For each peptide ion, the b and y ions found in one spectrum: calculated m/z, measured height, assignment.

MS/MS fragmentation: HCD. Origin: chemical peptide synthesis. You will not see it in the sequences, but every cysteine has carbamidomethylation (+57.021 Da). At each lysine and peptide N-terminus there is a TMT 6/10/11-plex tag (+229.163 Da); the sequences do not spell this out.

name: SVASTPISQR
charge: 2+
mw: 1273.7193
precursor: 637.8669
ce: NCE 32
x: [175.119, 317.202, 416.271, 487.308, 574.340, 600.346, 675.387, 701.394, 788.426, 859.463, 885.524, 958.532, 972.556, 1100.615]
int: [62, 38, 38, 25, 38, 25, 100, 12, 38, 75, 62, 62, 25, 25]
label: ["y1", "b1", "b2", "b3", "b4", "y5", "b5", "y6", "y7", "y8", "b7", "y9", "b8", "b9"]

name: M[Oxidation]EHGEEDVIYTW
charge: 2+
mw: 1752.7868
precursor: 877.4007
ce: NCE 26
x: [205.097, 306.145, 469.208, 479.711, 537.224, 582.292, 586.758, 643.307, 724.832, 775.356, 829.371, 958.414, 1073.441, 1172.509, 1285.593, 1448.656]
int: [6, 14, 6, 2, 48, 1, 100, 70, 31, 16, 2, 2, 8, 18, 28, 11]
label: ["y1", "y2", "y3", "b6++", "b7++", "y4", "b8++", "b3", "b10++", "b11++", "b5", "b6", "b7", "b8", "b9", "b10"]

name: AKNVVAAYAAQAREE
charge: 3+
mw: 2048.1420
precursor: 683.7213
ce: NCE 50
x: [148.060, 277.103, 301.207, 329.736, 386.758, 433.204, 436.292, 485.826, 504.241, 521.345, 556.863, 632.300, 638.395, 673.913, 703.337, 772.508, 774.374, 871.577, 937.437, 970.645, 1008.474, 1041.682, 1079.512, 1112.719, 1178.580, 1277.648]
int: [4, 4, 27, 23, 100, 7, 64, 43, 8, 45, 30, 3, 4, 1, 7, 10, 8, 4, 4, 3, 4, 2, 6, 2, 3, 1]
label: ["y1", "y2", "b1", "b2++", "b3++", "y3", "b4++", "b5++", "y4", "b6++", "b7++", "y5", "b8++", "b9++", "y6", "b3", "y7", "b4", "y8", "b5", "y9", "b6", "y10", "b7", "y11", "y12"]

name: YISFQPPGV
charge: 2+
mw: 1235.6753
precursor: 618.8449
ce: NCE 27
x: [272.160, 369.213, 393.234, 506.318, 593.350, 740.418, 868.477]
int: [9, 100, 1, 4, 5, 9, 79]
label: ["y3", "y4", "b1", "b2", "b3", "b4", "b5"]

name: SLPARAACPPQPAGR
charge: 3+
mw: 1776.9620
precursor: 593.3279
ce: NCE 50
x: [175.119, 232.140, 303.178, 313.174, 317.202, 361.701, 377.742, 400.230, 413.261, 430.286, 448.779, 527.339, 528.289, 528.795, 577.321, 598.376, 625.342, 625.847, 674.849, 722.394, 882.425, 896.552, 953.462, 1024.499, 1056.582]
int: [48, 11, 5, 3, 63, 2, 15, 46, 8, 100, 23, 5, 5, 45, 5, 17, 28, 2, 1, 34, 9, 2, 7, 10, 2]
label: ["y1", "y2", "y3", "y6++", "b1", "y7++", "b5++", "y4", "b6++", "b2", "b7++", "b3", "y5", "b8++", "b9++", "b4", "y6", "b10++", "y13++", "y7", "y8", "b7", "y9", "y10", "b8"]

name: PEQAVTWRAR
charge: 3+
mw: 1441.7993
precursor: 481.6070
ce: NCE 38
x: [175.119, 246.156, 294.672, 345.196, 394.730, 402.257, 430.248, 456.266, 494.278, 558.799, 584.324, 588.336, 599.333, 655.361, 689.384, 754.430, 788.453, 855.477, 859.490, 1116.591]
int: [68, 24, 12, 12, 7, 6, 9, 74, 32, 8, 93, 13, 27, 100, 24, 15, 8, 8, 7, 3]
label: ["y1", "y2", "y4++", "y5++", "y6++", "y3", "y7++", "b2", "y8++", "y9++", "b3", "y4", "b8++", "b4", "y5", "b5", "y6", "b6", "y7", "y9"]

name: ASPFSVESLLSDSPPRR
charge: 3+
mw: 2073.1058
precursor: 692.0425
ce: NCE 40
x: [175.119, 263.166, 301.207, 306.682, 331.220, 388.239, 407.712, 428.273, 464.254, 525.326, 564.312, 612.358, 632.361, 719.393, 727.385, 814.417, 818.461, 843.944, 887.460, 927.501, 947.504, 950.504, 1034.536, 1040.585, 1127.617, 1147.620, 1462.763]
int: [100, 15, 32, 68, 5, 36, 3, 8, 5, 10, 4, 36, 36, 72, 7, 14, 27, 6, 5, 9, 21, 7, 26, 5, 7, 8, 4]
label: ["y1", "y4++", "b1", "y5++", "y2", "b2", "y7++", "y3", "y8++", "y4", "y10++", "y5", "b4", "b5", "y6", "y7", "b6", "y15++", "y16++", "y8", "b7", "b16++", "b8", "y9", "y10", "b9", "b12"]

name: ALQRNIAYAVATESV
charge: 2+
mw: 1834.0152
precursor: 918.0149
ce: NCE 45
x: [118.086, 205.118, 301.207, 414.291, 498.811, 542.350, 580.343, 615.861, 665.396, 698.451, 700.914, 812.494, 925.578, 996.615, 1159.678, 1230.716]
int: [14, 23, 36, 27, 76, 22, 100, 73, 15, 7, 5, 5, 5, 16, 12, 12]
label: ["y1", "y2", "b1", "b2", "b7++", "b3", "b8++", "b9++", "b10++", "b4", "b11++", "b5", "b6", "b7", "b8", "b9"]

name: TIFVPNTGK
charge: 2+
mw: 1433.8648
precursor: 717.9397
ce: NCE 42
x: [331.218, 373.224, 376.276, 433.297, 444.302, 534.345, 591.370, 648.388, 690.439, 745.441, 844.509, 991.577, 1104.661]
int: [90, 1, 17, 24, 87, 21, 100, 11, 26, 89, 9, 4, 2]
label: ["b1", "y5++", "y1", "y2", "b2", "y3", "b3", "y4", "b4", "y5", "y6", "y7", "y8"]

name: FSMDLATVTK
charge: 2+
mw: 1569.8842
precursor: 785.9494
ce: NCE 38
x: [376.276, 377.239, 464.271, 477.323, 576.392, 595.311, 677.440, 710.338, 748.477, 823.422, 861.561, 894.459, 976.588, 995.507, 1094.575, 1107.628, 1194.660, 1195.623]
int: [43, 38, 29, 52, 22, 12, 31, 100, 23, 28, 28, 28, 9, 19, 7, 5, 10, 8]
label: ["y1", "b1", "b2", "y2", "y3", "b3", "y4", "b4", "y5", "b5", "y6", "b6", "y7", "b7", "b8", "y8", "y9", "b9"]

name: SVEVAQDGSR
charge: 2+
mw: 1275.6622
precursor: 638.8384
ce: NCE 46
x: [175.119, 317.202, 319.172, 416.271, 434.199, 545.313, 633.295, 644.382, 715.419, 732.363, 958.504, 960.474]
int: [55, 35, 100, 21, 6, 76, 7, 33, 15, 8, 6, 4]
label: ["y1", "b1", "y3", "b2", "y4", "b3", "y6", "b4", "b5", "y7", "b7", "y9"]

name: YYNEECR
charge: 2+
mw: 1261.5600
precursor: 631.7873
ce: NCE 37
x: [175.119, 335.150, 393.234, 464.192, 556.297, 593.235, 670.340, 707.278, 799.382, 870.341, 928.425]
int: [89, 100, 51, 35, 33, 8, 48, 27, 55, 41, 74]
label: ["y1", "y2", "b1", "y3", "b2", "y4", "b3", "y5", "b4", "y6", "b5"]

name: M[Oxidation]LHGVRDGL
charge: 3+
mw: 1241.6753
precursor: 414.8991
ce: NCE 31
x: [132.102, 189.123, 314.178, 342.689, 377.206, 433.746, 460.251, 490.290, 559.320, 616.341, 627.349, 753.400]
int: [4, 1, 10, 5, 60, 2, 6, 17, 11, 100, 1, 7]
label: ["y1", "y2", "b3++", "b4++", "b1", "y8++", "y4", "b2", "y5", "y6", "b3", "y7"]

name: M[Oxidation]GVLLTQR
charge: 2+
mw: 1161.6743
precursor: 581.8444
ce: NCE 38
x: [175.119, 303.178, 377.206, 404.225, 434.227, 517.309, 533.295, 630.393, 646.380, 729.462, 759.464, 786.483, 860.511]
int: [100, 12, 6, 8, 6, 8, 11, 19, 25, 8, 21, 61, 7]
label: ["y1", "y2", "b1", "y3", "b2", "y4", "b3", "y5", "b4", "y6", "b5", "y7", "b6"]